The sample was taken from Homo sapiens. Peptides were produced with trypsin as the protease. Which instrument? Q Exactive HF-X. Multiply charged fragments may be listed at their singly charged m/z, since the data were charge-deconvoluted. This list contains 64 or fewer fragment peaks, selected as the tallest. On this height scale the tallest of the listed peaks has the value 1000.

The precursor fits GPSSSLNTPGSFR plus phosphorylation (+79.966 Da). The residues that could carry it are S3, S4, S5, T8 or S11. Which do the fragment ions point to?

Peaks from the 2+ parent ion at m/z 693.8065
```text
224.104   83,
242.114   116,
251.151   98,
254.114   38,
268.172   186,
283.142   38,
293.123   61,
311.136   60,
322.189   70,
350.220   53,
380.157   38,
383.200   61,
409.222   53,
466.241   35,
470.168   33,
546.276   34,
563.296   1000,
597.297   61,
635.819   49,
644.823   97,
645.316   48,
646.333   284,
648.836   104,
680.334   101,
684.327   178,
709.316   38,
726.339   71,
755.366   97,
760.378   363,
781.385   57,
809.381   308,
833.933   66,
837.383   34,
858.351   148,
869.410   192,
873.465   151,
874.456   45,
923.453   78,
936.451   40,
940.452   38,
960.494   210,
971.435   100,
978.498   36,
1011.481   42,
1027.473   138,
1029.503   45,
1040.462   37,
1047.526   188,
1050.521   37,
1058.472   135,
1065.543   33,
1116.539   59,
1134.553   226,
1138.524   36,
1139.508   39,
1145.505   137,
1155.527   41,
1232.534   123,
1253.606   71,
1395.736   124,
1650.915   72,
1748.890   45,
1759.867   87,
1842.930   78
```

On the basis of y(7) at 858.351 and y(8) at 971.435, the site that fits is T8, not S5. It is T8, and not S11, that fits y(3) at 409.222, y(4) at 466.241 and y(5) at 563.296. There is a fit between y(7) at 858.351, y(8) at 971.435 and y(9) at 1058.472 and T8, and none between y(7) at 858.351, y(8) at 971.435 and y(9) at 1058.472 and S4. The modification is on T8: GPSSSLNT[Phospho]PGSFR.

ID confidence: very high
Assignments: b(3)-H2O (224.104) | b(3) (242.114) | b(4)-H2O (311.136) | y(2) (322.189) | y(3) (409.222) | y(4) (466.241) | y(5)-NH3 (546.276) | y(5) (563.296) | prec-H3PO4^2 (644.823) | y(6)-H3PO4 (646.333) | b(8)-H3PO4 (726.339) | y(7)-H3PO4 (760.378) | y(7) (858.351) | y(8)-H3PO4 (873.465) | y(9)-H3PO4 (960.494) | y(8) (971.435) | y(9)-H2O (1040.462) | y(10)-H3PO4 (1047.526) | y(9) (1058.472) | y(11)-H3PO4 (1134.553) | y(10) (1145.505) | y(11) (1232.534)